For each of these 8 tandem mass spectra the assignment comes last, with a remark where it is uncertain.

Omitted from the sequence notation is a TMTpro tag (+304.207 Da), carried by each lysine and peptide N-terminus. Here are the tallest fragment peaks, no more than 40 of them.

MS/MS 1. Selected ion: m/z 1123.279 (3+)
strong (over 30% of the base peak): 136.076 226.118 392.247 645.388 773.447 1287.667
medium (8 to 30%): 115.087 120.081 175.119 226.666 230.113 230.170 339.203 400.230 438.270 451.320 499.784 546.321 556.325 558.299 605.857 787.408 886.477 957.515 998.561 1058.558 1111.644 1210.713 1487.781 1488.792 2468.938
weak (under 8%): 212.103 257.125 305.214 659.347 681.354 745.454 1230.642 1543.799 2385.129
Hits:
* SPGVQPQLVLGGAAQTASLGTATAVQTGTPQR picked at isotope +1 - strong, 90%
* SPGVQPQLVLGGAAQ(deam)TASLGTATAVQTGTPQR - very weak, 5%
A deamidated peptide is hard to tell from a heavier isotope of the unmodified one.
Backbone bonds with an ion: 18 of 31 | Organism: Homo sapiens
Fragment assignments (best match): [(175.12, "y1"), (212.10, "QT-H2O internal"), (226.12, "QP internal"), (230.11, "QT internal"), (257.13, "GGAA internal"), (305.21, "tag ion"), (339.20, "PQL internal"), (392.25, "b1"), (400.23, "y3"), (438.27, "PQLV internal"), (546.32, "b3"), (558.30, "y5"), (645.39, "b4"), (659.35, "y6"), (745.45, "a5"), (773.45, "b5"), (787.41, "y7"), (886.48, "y8"), (957.52, "y9"), (998.56, "b7"), (1058.56, "y10"), (1111.64, "b8"), (1210.71, "b9"), (1230.64, "y12"), (1287.67, "y13"), (1487.78, "y15"), (1488.79, "y15 isotope")]

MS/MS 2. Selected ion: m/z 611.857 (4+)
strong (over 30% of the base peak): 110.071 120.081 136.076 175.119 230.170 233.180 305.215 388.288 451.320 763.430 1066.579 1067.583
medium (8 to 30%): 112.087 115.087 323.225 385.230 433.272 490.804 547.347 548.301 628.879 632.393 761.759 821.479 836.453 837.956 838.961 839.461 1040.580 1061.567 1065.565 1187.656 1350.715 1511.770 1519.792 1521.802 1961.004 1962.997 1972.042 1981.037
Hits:
* QDKIYFMAGSSRK picked at isotope +1 - very strong, 99%
Backbone bonds with an ion: 7 of 12 | Organism: Homo sapiens
Fragment assignments: [(112.09, "imm. R-NH3"), (120.08, "imm. F"), (136.08, "imm. Y"), (305.22, "tag ion"), (433.27, "b1"), (451.32, "y1"), (490.80, "b3²⁺"), (547.35, "b4²⁺"), (548.30, "b2"), (628.88, "b5²⁺"), (821.48, "y5-NH3"), (1040.58, "y7"), (1187.66, "y8"), (1350.72, "y9")]

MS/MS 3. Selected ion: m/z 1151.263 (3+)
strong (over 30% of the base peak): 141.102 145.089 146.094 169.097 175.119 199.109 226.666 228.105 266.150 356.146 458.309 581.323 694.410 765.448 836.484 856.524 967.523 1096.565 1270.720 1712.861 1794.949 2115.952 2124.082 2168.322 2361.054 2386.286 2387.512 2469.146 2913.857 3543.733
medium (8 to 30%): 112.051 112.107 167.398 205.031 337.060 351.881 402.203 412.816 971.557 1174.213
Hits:
* EFLAAMEPEPAPAPAPEEWLDILGN(deam)GLLR - strong, 90%
Backbone bonds with an ion: 11 of 28 | Organism: Homo sapiens
Fragment assignments: [(175.12, "y1"), (266.15, "PAP internal"), (356.15, "EPE internal"), (458.31, "y4"), (581.32, "b2"), (694.41, "b3"), (765.45, "b4"), (836.48, "b5"), (856.52, "y8"), (967.52, "b6"), (971.56, "y9"), (1096.57, "b7"), (1270.72, "y11")]

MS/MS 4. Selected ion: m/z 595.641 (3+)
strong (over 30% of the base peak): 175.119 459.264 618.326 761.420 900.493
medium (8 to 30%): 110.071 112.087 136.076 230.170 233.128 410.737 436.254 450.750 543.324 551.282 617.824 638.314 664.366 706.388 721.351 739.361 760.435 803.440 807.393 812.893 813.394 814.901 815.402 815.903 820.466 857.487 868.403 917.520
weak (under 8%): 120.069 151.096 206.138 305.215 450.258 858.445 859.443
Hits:
* MSDTGSPGMQRRR picked at isotope +2 - very strong, 98%
Backbone bonds with an ion: 6 of 12 | Organism: Homo sapiens
Fragment assignments: [(112.09, "imm. R-NH3"), (175.12, "y1"), (305.22, "tag ion"), (436.25, "b1"), (450.75, "y7²⁺"), (638.31, "b3"), (721.35, "b4-H2O"), (739.36, "b4"), (803.44, "y6"), (900.49, "y7")]

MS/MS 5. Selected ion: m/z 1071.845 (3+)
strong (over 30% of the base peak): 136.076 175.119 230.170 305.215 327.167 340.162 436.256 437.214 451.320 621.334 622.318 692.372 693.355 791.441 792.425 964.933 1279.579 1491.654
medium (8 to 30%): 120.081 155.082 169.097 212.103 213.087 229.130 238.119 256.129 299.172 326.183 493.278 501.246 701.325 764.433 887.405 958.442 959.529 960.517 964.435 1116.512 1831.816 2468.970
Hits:
* MGQAVPAPTGAPPGGQPDYSAAWAEYYR picked at isotope +1 - weak, 50%
* MGQAVPAPTGAPPGGQ(deam)PDYSAAWAEYYR - very weak, 20%
* MGQ(deam)AVPAPTGAPPGGQPDYSAAWAEYYR - very weak, 15%
Organism: Homo sapiens
Fragment assignments (best match): [(136.08, "imm. Y"), (155.08, "PG internal"), (169.10, "PA internal"), (175.12, "y1"), (212.10, "PGG internal"), (213.09, "PD internal"), (238.12, "PTG-H2O internal"), (256.13, "PTG internal"), (299.17, "QAV internal"), (305.22, "tag ion"), (327.17, "APTG internal"), (340.16, "PGGQ internal"), (436.26, "b1"), (437.21, "PPGGQ internal"), (493.28, "b2"), (501.25, "y3"), (621.33, "b3"), (692.37, "b4"), (701.33, "y5"), (791.44, "b5"), (887.41, "y6"), (958.44, "y7"), (959.53, "b7"), (964.44, "y17²⁺"), (964.93, "y17²⁺ isotope"), (1116.51, "y9"), (1279.58, "y10"), (1491.65, "y12")]

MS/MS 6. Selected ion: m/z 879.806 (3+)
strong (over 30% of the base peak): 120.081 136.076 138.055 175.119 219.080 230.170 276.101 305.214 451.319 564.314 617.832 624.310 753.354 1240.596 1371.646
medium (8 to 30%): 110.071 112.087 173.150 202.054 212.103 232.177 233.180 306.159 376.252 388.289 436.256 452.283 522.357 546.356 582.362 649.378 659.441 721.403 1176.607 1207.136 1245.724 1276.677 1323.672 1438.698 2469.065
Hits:
* MVTKNDVM(ox)NLLESAGFSR picked at isotope +1 - strong, 90%
Backbone bonds with an ion: 6 of 17 | Organism: Homo sapiens
Fragment assignments: [(112.09, "imm. R-NH3"), (120.08, "imm. F"), (175.12, "y1"), (305.21, "tag ion"), (436.26, "b1"), (624.31, "y6"), (649.38, "b6²⁺"), (753.35, "y7"), (1176.61, "y11-CH4SO"), (1240.60, "y11")]

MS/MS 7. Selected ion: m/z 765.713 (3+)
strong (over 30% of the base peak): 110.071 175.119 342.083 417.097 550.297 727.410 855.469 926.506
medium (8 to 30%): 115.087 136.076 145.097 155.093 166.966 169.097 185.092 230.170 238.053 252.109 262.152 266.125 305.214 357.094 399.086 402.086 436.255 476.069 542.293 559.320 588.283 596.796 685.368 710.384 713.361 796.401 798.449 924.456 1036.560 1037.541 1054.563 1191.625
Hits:
* MNYM(ox)QNHQAGAPAPSLSR picked at isotope +2 - strong, 95%
Backbone bonds with an ion: 12 of 17 | Organism: Homo sapiens
Fragment assignments: [(110.07, "imm. H"), (136.08, "imm. Y"), (169.10, "AP internal"), (175.12, "y1"), (185.09, "PS internal"), (252.11, "NH internal"), (262.15, "y2"), (266.13, "HQ internal"), (305.21, "tag ion"), (436.26, "b1"), (542.29, "y5-NH3"), (550.30, "b2"), (559.32, "y5"), (685.37, "a3"), (710.38, "y7-NH3"), (713.36, "b3"), (727.41, "y7"), (796.40, "b4-CH4SO"), (798.45, "y8"), (855.47, "y9"), (924.46, "b5-CH4SO"), (926.51, "y10"), (1036.56, "y11-H2O"), (1037.54, "y11-NH3"), (1054.56, "y11"), (1191.63, "y12")]

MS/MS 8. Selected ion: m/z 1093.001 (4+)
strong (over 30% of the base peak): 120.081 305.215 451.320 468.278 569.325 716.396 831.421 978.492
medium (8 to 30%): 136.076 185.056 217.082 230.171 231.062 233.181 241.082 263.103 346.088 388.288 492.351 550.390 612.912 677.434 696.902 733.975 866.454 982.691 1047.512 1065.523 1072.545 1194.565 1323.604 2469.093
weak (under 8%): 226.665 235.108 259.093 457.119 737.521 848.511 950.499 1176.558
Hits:
* YTFDFSEEEDDDADDDDDDNNDLEELKVK picked at isotope +1 - strong, 85%
* YTFDFSEEEDDDADDDDDDN(deam)NDLEELKVK - very weak, 10%
A deamidated peptide is hard to tell from a heavier isotope of the unmodified one.
Backbone bonds with an ion: 15 of 28 | Organism: Homo sapiens
Fragment assignments (best match): [(120.08, "imm. F"), (136.08, "imm. Y"), (217.08, "SE internal"), (231.06, "DD internal"), (235.11, "FS internal"), (241.08, "EE-H2O internal"), (259.09, "EE internal"), (263.10, "FD internal"), (305.22, "tag ion"), (346.09, "DDD internal"), (451.32, "y1"), (468.28, "b1"), (550.39, "y2"), (569.33, "b2"), (612.91, "y5²⁺"), (677.43, "y6²⁺"), (716.40, "b3"), (733.98, "y7²⁺"), (831.42, "b4"), (848.51, "y9²⁺"), (950.50, "a5"), (978.49, "b5"), (982.69, "y3"), (1047.51, "b6-H2O"), (1065.52, "b6"), (1176.56, "b7-H2O"), (1194.57, "b7"), (1323.60, "b8")]

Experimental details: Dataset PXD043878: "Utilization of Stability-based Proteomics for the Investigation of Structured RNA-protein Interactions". The sample was sourced from Homo sapiens. The sample: strain: LNCaP; material: nuclear lysate. The enzyme used for digestion was trypsin. The peptide ions were fragmented by HCD; the mass spectrometer was Orbitrap Exploris 480.